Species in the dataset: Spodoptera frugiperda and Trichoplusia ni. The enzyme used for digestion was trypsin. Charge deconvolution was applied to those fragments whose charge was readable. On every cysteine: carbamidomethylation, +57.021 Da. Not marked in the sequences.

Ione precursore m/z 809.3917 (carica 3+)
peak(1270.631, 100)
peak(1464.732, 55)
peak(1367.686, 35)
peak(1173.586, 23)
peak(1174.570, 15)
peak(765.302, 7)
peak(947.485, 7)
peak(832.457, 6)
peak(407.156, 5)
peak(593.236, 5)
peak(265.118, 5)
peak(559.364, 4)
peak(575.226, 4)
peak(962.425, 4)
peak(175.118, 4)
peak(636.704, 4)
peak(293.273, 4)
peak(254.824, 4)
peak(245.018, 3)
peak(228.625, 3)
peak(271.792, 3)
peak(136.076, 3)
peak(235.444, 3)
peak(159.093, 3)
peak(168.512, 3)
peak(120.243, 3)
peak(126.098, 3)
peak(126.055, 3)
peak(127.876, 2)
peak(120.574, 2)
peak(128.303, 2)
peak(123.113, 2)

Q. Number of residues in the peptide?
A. 21 amino acid residues.

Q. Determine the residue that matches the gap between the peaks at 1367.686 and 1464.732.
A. Gap 97.046: proline (P), residue mass 97.053.

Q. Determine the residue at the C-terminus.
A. R (arginine).

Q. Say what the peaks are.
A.
y1: 175.118
y5: 559.364
y8: 832.457
y9: 947.485
y11: 1173.586
y12: 1270.631
y13: 1367.686
y14: 1464.732
b3: 407.156
b4: 593.236
b7: 962.425
b4-H2O: 575.226
a2: 265.118
immonium Y: 136.076
immonium W: 159.093

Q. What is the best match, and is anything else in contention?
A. EYNWLQQPPPPEDSADVTIAR 99%

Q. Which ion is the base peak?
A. Assignment for m/z 1270.631: y12, i.e. the last 12 residues (PPEDSADVTIAR), charge 1+.

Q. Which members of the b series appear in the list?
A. b3, b4 and b7.

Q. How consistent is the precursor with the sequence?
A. With a calculated m/z of 809.3923, the error comes to -0.7 ppm.